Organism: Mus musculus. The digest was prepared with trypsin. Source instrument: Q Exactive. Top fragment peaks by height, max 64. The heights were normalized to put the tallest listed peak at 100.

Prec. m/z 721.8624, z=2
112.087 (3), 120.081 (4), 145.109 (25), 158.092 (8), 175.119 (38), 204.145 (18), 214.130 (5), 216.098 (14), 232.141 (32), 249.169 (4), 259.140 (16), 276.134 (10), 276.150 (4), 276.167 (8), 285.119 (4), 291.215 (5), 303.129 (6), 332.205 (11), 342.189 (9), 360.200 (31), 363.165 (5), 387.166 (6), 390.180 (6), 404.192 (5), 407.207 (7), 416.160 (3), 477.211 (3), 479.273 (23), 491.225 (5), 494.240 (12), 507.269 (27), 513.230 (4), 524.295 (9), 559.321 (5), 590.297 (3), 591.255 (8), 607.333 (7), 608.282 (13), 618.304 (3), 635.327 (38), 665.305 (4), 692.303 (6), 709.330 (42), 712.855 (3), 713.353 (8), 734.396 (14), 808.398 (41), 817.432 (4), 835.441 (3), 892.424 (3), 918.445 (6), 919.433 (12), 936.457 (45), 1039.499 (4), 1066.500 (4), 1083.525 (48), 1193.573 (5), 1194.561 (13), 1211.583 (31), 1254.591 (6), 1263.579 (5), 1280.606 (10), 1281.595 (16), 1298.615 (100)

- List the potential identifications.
  [+144.1021]-SQFQVTNSMTR
Confidence: high

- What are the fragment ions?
  imm R-NH3 (112.09); imm F (120.08); intact tag (145.11); y1-NH3 (158.09); y1 (175.12); a1 (204.15); int TN (216.10); b1 (232.14); y2-NH3 (259.14); int QF (276.13); y2 (276.17); int TNS-H2O (285.12); int TNS (303.13); a2 (332.21); b2-H2O (342.19); b2 (360.20); y3-NH3 (390.18); int QFQ (404.19); y3 (407.21); y4-NH3 (477.21); a3 (479.27); y4 (494.24); b3 (507.27); y5-NH3 (591.26); a4 (607.33); y5 (608.28); b4-NH3 (618.30); b4 (635.33); y6-NH3 (692.30); y6 (709.33); p-H2O++ (712.86); p-NH3++ (713.35); b5 (734.40); y7 (808.40); b6-H2O (817.43); b6 (835.44); y8-H2O (918.45); y8-NH3 (919.43); y8 (936.46); y9-NH3 (1066.50); y9 (1083.53); y10-H2O (1193.57); y10-NH3 (1194.56); y10 (1211.58)